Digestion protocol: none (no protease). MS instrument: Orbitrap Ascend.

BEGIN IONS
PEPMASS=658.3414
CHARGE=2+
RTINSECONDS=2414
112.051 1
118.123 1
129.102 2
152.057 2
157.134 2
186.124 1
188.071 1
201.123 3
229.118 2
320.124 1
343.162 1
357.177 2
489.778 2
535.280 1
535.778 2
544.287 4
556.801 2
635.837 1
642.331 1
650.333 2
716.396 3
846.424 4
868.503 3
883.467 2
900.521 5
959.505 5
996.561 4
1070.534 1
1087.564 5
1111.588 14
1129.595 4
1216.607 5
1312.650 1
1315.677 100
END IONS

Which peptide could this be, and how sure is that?
  VEQINRKQDW [99%]

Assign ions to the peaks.
201.123: a2 | 229.118: b2 | 320.124: y2 | 357.177: b3 | 489.778: b8-H2O^2 | 535.280: y8-H2O^2 | 535.778: y8-NH3^2 | 544.287: y8^2 | 846.424: y6 | 868.503: b7 | 959.505: y7 | 996.561: b8 | 1070.534: y8-NH3 | 1087.564: y8 | 1111.588: b9 | 1216.607: y9 | 1315.677: p

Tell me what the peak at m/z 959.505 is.
m/z 959.505 is identified as y7, representing the last 7 residues (INRKQDW), charge 1+.